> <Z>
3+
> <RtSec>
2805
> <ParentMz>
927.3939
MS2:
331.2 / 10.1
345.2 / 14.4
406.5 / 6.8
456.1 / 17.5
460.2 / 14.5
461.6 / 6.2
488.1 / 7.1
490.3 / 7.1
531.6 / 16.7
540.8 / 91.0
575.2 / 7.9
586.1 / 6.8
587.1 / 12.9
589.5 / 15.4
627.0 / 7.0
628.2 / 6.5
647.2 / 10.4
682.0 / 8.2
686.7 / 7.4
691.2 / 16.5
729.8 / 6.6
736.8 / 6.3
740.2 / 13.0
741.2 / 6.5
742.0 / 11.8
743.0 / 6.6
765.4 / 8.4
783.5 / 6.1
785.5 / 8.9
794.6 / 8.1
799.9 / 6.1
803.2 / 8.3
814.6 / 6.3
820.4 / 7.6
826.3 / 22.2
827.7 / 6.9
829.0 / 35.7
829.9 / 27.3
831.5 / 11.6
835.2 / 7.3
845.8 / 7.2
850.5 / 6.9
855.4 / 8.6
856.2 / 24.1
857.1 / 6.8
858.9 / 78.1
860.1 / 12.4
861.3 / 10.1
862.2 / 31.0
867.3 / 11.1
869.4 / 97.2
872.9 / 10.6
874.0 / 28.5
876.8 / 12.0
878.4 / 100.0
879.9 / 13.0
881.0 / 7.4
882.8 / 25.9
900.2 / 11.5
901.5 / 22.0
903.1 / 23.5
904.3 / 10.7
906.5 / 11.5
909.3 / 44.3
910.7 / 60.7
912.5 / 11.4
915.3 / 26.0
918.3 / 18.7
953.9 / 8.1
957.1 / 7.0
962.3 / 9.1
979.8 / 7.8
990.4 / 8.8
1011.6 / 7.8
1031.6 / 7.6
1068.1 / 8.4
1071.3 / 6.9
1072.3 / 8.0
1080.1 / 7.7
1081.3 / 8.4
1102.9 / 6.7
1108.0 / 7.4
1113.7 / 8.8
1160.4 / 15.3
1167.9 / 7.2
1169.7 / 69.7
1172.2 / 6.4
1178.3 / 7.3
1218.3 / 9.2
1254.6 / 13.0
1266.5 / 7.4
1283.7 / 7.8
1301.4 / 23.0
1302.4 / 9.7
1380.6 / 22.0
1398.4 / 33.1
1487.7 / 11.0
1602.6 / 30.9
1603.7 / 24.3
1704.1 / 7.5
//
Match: [TMT6plex]-DPVSGSGAGNTEWDTGYDS[Phospho]DERR (prob. 0.95)
Theoretical neutral mass: 2779.1562 Da
Precursor error: +1.3 ppm
Cleavages seen: 14 of 22
Protein's organism: Mus musculus
Observed mass: 2779.160 Da
Stretches of unproven order: P2-G7, T15-Y17
Peak identities: 331.2 is y2; 345.2 is b1; 460.2 is y3; 461.6 is y7-H3PO4(2+); 490.3 is y8-H3PO4(2+); 540.8 is y9-H3PO4(2+); 575.2 is y4; 587.1 is b11(2+); 589.5 is y9(2+); 647.2 is y10(2+); 691.2 is y11-H3PO4(2+); 740.2 is y11(2+); 742.0 is y5; 743.0 is y5 iso1; 829.0 is b7; 855.4 is y13(2+); 900.2 is b8; 912.5 is y14(2+); 962.3 is b17(2+); 1169.7 is y21(2+) or y22-H3PO4(2+); 1178.3 is y9; 1218.3 is y22(2+); 1254.6 is b22-H3PO4(2+); 1301.4 is b12; 1302.4 is b12 iso1; 1487.7 is b13; 1602.6 is b14; 1603.7 is b14 iso1

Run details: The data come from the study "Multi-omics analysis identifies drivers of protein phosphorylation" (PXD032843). Sampled organism(s): Mus musculus. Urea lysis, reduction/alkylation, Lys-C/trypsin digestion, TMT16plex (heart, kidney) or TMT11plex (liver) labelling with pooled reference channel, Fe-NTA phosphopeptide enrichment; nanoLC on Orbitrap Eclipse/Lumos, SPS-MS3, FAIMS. Recorded for this sample: strain: Collaborative Cross strains (mixed in multiplex); material: liver; treatment: fasted 6 hours; extract: Fe-NTA phosphopeptide enrichment; multiplexed samples: male and female mice of 58 Collaborative Cross strains plus pooled reference. Cleaved with trypsin. The fragmentation method was CID. Fragment tolerance: 0.5 m/z.